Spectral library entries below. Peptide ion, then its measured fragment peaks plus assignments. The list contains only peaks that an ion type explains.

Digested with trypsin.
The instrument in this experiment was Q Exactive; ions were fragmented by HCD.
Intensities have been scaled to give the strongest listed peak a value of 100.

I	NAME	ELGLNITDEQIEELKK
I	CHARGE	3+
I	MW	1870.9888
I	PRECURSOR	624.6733
peak_mz|RelativeIntensity %|Annotation
129.102|69|y1-H2O
130.086|14|y1-NH3
143.118|46|int LG-CO
147.113|25|y1
171.113|30|int LG
200.139|62|int LN-CO
215.139|100|a2
217.082|16|int TD
225.123|37|b2-H2O
228.134|34|int LN
242.186|13|int LK
243.134|15|b2
245.077|11|int DE
275.208|20|y2
285.156|40|int GLN
388.292|11|y3
517.335|12|y4
616.822|31|y10++
646.377|25|y5
673.365|12|y11++
759.461|22|y6
887.520|13|y7
1016.563|16|y8
1131.589|26|y9
1232.637|60|y10
Certainty: very high

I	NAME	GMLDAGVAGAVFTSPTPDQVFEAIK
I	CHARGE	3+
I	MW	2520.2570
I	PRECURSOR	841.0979
peak_mz|RelativeIntensity %|Annotation
185.092|13|int SP
189.069|34|b2
199.107|22|int PT
200.103|11|int AGA
213.087|13|int PD
228.134|22|int QV
229.118|15|int LD
244.092|25|int DQ
260.196|12|y2
299.171|19|int AGVA
302.153|12|b3
331.233|15|y3
341.145|27|int PDQ
343.161|13|int DQV
417.180|12|b4
440.213|19|int PDQV
460.277|12|y4
488.217|12|b5
523.779|54|y9++
607.345|26|y5
622.829|15|y11++
644.305|13|b7
706.413|14|y6
834.470|21|y7
843.402|16|b10
949.497|16|y8
1046.550|100|y9
1147.599|15|y10
1226.640|14|y11-H2O
1244.650|83|y11
1331.681|26|y12
1432.731|16|y13
1433.734|17|y13 isotope
1579.798|12|y14
Certainty: high

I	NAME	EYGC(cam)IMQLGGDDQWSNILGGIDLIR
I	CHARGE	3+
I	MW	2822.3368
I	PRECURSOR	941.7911
peak_mz|RelativeIntensity %|Annotation
200.139|9|int NI-CO
201.123|8|int ID-CO
202.082|7|int SN
218.059|6|int GC(cam)
228.134|7|int NI
229.118|7|int ID
242.150|6|int QL
244.093|6|int DQ
265.118|8|a2
275.102|7|b2-H2O
288.203|7|y2
343.161|7|int LGGD
345.104|5|int GGDD
401.286|27|y3
492.153|9|b4-H2O
510.165|5|b4
516.314|16|y4
605.236|9|b5-H2O
623.247|7|b5
686.420|18|y6
743.440|96|y7
856.524|100|y8
969.609|12|y9
995.431|9|b8
1083.648|14|y10
1170.682|24|y11
1356.757|5|y12
1467.585|7|b13
Certainty: very high

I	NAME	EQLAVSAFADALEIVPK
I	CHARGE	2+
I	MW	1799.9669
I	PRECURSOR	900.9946
peak_mz|RelativeIntensity %|Annotation
129.102|14|y1-H2O
147.113|11|y1
171.113|11|int AV
185.129|14|int LA
226.155|9|y2-H2O
240.098|59|b2-H2O
241.082|11|b2-NH3
242.150|9|int QL
244.166|63|y2
258.108|81|b2
343.234|20|y3
353.182|100|b3-H2O
371.192|36|b3
424.219|44|b4-H2O
442.230|23|b4
456.318|9|y4
769.481|9|y7
955.546|14|y9
1102.614|20|y10
1173.652|13|y11
1260.684|52|y12
1359.754|18|y13
1430.790|13|y14
Certainty: very high